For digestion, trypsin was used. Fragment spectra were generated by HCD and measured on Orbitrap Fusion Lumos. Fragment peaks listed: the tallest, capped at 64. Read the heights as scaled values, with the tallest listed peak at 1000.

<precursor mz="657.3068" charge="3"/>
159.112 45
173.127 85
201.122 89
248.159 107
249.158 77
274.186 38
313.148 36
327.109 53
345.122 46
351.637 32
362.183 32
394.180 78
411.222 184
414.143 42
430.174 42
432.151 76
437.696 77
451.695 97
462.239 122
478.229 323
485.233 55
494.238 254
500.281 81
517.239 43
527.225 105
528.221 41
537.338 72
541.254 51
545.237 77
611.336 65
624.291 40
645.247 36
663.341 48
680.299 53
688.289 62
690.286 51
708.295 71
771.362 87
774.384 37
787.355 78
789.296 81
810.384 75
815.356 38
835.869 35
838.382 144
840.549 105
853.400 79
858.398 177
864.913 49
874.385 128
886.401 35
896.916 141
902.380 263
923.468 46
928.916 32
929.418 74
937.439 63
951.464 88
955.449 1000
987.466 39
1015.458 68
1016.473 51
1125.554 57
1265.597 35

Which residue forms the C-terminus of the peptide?
K = lysine.

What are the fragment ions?
248.159 → y2 +TK
411.222 → y3 +Y
611.336 → y5 +SI
771.362 → y6 +C[Carbamidomethyl]
858.398 → y7 +S
955.449 → y8 +P
478.229 → y8++
1125.554 → y10 +GI
835.869 → y15++
928.916 → y17++ +SV
201.122 → b2 +IS
902.380 → b9
451.695 → b9++
1015.458 → b10 +I
937.439 → y8-H2O
896.916 → y17-CH4SO++
838.382 → b9-CH4SO
951.464 → b10-CH4SO
173.127 → a2
874.385 → a9
987.466 → a10
327.109 → int. PSC[Carbamidomethyl]-H2O
345.122 → int. PSC[Carbamidomethyl]
432.151 → int. PSC[Carbamidomethyl]S
545.237 → int. PSC[Carbamidomethyl]SI
708.295 → int. PSC[Carbamidomethyl]SIY

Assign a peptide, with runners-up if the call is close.
ISVM[Oxidation]GHGM[Oxidation]GIPSC[Carbamidomethyl]SIYTK
Reliability: 99%